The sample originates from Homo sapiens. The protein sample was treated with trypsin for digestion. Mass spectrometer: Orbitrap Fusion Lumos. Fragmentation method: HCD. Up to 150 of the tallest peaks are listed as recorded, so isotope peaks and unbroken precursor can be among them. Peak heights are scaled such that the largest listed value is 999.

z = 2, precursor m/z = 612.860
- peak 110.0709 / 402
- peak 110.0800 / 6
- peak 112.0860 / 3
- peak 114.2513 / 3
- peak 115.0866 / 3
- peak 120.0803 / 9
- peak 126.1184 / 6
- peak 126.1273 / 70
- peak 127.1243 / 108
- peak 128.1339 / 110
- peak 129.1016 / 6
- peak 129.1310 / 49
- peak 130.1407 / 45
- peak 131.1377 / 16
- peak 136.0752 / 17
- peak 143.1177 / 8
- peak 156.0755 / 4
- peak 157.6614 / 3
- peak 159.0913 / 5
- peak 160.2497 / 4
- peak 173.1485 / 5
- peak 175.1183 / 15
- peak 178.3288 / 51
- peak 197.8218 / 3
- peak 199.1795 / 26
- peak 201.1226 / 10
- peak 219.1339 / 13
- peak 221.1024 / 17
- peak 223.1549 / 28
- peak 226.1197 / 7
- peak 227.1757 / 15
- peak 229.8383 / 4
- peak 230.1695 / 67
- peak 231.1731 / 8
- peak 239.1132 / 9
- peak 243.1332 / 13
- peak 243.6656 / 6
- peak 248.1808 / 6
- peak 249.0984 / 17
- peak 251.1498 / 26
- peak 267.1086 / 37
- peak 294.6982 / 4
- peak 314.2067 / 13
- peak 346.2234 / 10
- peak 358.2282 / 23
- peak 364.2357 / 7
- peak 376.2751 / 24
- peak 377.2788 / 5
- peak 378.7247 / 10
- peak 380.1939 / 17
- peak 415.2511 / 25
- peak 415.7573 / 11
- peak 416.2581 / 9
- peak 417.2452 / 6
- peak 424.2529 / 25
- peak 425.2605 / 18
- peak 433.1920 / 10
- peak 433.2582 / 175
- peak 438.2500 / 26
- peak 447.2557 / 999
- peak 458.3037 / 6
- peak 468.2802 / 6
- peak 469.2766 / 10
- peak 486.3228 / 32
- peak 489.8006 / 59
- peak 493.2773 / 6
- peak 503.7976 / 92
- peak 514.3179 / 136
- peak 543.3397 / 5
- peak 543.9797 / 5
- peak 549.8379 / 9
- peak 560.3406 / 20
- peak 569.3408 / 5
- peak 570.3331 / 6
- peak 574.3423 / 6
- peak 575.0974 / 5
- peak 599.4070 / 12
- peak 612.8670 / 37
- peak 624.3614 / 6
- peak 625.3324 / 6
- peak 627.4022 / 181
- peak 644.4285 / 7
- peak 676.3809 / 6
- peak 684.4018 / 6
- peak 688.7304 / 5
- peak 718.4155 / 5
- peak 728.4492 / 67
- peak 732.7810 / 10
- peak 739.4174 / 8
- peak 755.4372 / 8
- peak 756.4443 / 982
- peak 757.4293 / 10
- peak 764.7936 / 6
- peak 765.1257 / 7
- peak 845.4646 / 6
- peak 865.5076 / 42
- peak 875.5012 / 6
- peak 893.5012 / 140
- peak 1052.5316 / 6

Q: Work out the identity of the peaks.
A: 110.0709 [immonium H], 126.1184 [reporter], 126.1273 [reporter], 127.1243 [reporter], 128.1339 [reporter], 129.1310 [reporter], 130.1407 [reporter], 131.1377 [reporter], 199.1795 [internal-IL-28], 201.1226 [y2-18], 219.1339 [y2], 223.1549 [internal-HI-28], 227.1757 [internal-IL], 230.1695 [whole tag], 231.1731 [whole tag+i], 239.1132 [internal-EH-28], 243.1332 [internal-LE], 249.0984 [internal-EH-18], 251.1498 [internal-HI], 267.1086 [internal-EH], 314.2067 [y3-18], 358.2282 [b1], 364.2357 [internal-HIL], 380.1939 [internal-LEH], 415.2511 [b2], 416.2581 [b2+i], 438.2500 [b6-18^2], 447.2557 [b6^2], 469.2766 [y4], 486.3228 [a3], 493.2773 [internal-LEHI], 503.7976 [b7^2], 514.3179 [b3], 560.3406 [b8^2], 599.4070 [a4], 627.4022 [b4], 728.4492 [a5], 739.4174 [b5-17], 756.4443 [b5], 865.5076 [a6], 875.5012 [b6-18], 893.5012 [b6]

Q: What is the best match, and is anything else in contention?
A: [TMT6plex]-QGVLEHILS (high, 99%)

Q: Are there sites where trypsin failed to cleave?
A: None present.

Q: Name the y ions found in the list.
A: y2 and y4.

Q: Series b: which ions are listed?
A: b1, b2, b3, b4, b5, b6, b7 and b8.